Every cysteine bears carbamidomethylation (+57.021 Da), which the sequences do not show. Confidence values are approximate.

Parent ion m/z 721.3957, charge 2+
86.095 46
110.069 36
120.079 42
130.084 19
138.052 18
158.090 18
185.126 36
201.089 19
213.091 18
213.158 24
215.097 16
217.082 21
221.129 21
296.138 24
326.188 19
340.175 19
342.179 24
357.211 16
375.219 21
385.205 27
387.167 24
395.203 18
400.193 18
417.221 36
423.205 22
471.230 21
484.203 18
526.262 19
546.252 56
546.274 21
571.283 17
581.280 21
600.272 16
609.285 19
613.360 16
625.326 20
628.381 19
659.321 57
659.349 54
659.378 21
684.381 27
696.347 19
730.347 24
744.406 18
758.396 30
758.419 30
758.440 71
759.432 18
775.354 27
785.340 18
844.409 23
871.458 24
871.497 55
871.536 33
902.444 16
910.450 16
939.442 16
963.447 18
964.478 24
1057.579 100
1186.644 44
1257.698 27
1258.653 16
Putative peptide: ALAEWLVLEANGR
Match confidence: confident
Alternatives: nothing close
Elemental formula: C65H104N18O19
Calculated mass: 1440.7725 Da
Intensity explained: 32%
From protein: 3 beta-hydroxysteroid dehydrogenase type 7 (HSD3B7, Q9H2F3)
Residues: 164-176
Organism: Homo sapiens
Order not shown by the fragments: A1-L2, L8-E9, A10-R13
Peak annotations: 86.095 = imm. L/I, 158.090 = y1-NH3, 185.126 = b2, 357.211 = a4, 385.205 = b4, 387.167 = int AEW, 400.193 = y4-NH3, 417.221 = y4, 571.283 = b5, 659.349 = y6, 684.381 = b6, 758.419 = y7, 871.497 = y8, 1057.579 = y9, 1186.644 = y10

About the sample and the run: The sample was obtained from Homo sapiens. Enzyme: trypsin. The instrument in this experiment was TripleTOF 5600.